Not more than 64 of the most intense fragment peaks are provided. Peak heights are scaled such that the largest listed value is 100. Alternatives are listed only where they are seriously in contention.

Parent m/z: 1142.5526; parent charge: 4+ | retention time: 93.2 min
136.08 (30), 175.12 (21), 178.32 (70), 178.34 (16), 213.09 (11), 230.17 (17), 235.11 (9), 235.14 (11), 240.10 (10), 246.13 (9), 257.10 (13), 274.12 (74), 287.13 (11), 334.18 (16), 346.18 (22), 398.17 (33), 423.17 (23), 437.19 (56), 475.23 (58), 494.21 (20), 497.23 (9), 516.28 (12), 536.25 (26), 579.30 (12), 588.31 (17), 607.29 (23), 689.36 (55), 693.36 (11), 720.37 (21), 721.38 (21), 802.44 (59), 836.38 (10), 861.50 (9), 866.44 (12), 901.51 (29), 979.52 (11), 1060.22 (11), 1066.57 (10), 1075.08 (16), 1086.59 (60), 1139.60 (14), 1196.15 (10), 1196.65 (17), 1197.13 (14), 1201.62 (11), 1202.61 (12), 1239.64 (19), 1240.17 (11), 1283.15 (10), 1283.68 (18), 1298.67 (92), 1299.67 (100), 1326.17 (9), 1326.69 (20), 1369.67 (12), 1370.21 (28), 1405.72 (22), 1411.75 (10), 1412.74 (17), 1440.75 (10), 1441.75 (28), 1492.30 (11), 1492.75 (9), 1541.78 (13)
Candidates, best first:
- LC[+57.0215]YVALDFEQEM[+15.9949]ATAASSSSLEK[+229.1629]SYELPDGQVITIGNER | 90%
Modifications: carbamidomethylation on C2, oxidation on M12 and a TMT 6/10/11-plex tag on K23 | Error: -3.8 ppm | Share of listed intensity explained: 63% | Bonds covered: 16 of 38 | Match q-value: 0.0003 | Observed mass: 4566.181 Da | Residues whose order the peaks leave open: L1-C2, D7-T14, A15-E26, G30-Q31, G36-E38
Fragment assignments: imm Y (136.08), y1 (175.12), int(PD) (213.09), cleaved tag (230.17), a2 (246.13), b2 (274.12), y2-NH3 (287.13), int(YVA) (334.18), int(PDGQ) (398.17), int(C[+57.0215]YV) (423.17), b3 (437.19), y4 (475.23), int(C[+57.0215]YVA) (494.21), int(PDGQV) (497.23), b4 (536.25), a5 (579.30), y5 (588.31), b5 (607.29), y6 (689.36), b6 (720.37), y7 (802.44), y8 (901.51), y10 (1086.59), y11 (1201.62), y12 (1298.67), y12 iso1 (1299.67), y13 (1411.75), y13 iso1 (1412.74), y25^2 (1440.75)

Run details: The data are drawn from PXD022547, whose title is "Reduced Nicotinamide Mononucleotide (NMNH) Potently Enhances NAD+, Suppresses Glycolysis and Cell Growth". The sample under study is from Homo sapiens. Conditions of this sample: material: cultured cells. Digest: trypsin. The spectra come from Orbitrap Fusion Lumos, and fragmentation was by HCD.